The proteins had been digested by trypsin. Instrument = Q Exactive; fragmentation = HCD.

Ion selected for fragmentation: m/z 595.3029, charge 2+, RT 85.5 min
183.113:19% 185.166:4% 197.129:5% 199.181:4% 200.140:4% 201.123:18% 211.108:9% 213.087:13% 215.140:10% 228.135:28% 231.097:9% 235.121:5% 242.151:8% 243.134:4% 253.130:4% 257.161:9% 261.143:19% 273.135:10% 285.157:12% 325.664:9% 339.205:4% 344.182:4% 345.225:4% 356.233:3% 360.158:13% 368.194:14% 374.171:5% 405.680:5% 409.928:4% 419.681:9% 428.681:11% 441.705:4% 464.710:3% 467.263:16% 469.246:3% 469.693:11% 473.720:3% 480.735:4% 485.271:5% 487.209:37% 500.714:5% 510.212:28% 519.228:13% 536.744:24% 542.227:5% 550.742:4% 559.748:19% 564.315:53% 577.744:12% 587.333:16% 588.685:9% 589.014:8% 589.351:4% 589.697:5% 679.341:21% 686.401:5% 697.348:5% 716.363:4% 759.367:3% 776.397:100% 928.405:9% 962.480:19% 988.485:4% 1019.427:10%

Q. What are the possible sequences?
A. LNWPDFLER (95%)

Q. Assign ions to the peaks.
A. y6 at 776.397, y4 at 564.315, b2 at 228.135, y5 at 679.341, y7 at 962.480, internal PDF at 360.158, b2-NH3 at 211.108, a2 at 200.140, y6-NH3 at 759.367

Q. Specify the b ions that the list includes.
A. b2.

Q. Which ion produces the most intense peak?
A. Assignment for m/z 776.397: y6, i.e. the last 6 residues (PDFLER), charge 1+.